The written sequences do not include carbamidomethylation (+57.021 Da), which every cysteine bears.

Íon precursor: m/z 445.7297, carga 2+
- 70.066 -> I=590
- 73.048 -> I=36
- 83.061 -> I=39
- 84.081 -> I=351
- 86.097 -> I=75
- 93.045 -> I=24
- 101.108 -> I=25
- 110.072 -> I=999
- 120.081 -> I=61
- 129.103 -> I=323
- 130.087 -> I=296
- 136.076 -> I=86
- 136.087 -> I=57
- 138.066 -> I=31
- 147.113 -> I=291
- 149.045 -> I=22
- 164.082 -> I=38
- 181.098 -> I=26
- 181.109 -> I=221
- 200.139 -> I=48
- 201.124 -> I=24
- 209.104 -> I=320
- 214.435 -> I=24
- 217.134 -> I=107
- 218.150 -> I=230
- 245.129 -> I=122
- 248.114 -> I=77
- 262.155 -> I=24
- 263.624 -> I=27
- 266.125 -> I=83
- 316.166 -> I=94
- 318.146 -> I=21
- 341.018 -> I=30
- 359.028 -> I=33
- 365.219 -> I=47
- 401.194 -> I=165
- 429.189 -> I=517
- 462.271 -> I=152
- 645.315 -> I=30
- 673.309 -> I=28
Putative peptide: HAGYPFAK (secure)
Share of listed intensity explained: 92%
Cleavages seen: 6 of 7
From protein: CTP synthase (pyrG, P65923)
Protein positions: 316-323
Species: Staphylococcus aureus
Order not shown by the fragments: H1-A2
Ion assignments: 110.072 [H immonium] | 70.066 [P immonium] | 429.189 [b4] | 84.081 [K-NH3 immonium] | 129.103 [y1-H2O] | 209.104 [b2] | 130.087 [y1-NH3] | 147.113 [y1] | 218.150 [y2] | 181.109 [a2] | 401.194 [a4] | 462.271 [y4] | 245.129 [int(PF)] | 217.134 [int(PF-CO)] | 316.166 [int(PFA)] | 136.076 [Y immonium] | 266.125 [b3] | 248.114 [b3-H2O] | 120.081 [F immonium] | 200.139 [y2-H2O] | 365.219 [y3] | 645.315 [a6] | 673.309 [b6] | 263.624 [b5++] | 101.108 [K immonium] | 201.124 [y2-NH3] | 318.146 [int(GYP)]

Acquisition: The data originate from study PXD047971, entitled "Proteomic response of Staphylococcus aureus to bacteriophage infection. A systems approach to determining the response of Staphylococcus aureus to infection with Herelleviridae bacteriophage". Sample species: Staphylococcus aureus. Sample details: strain: SA191REV (sequence type 239); material: cells; medium: LB. Enzyme used for proteolysis: trypsin. Instrument = Q Exactive HF.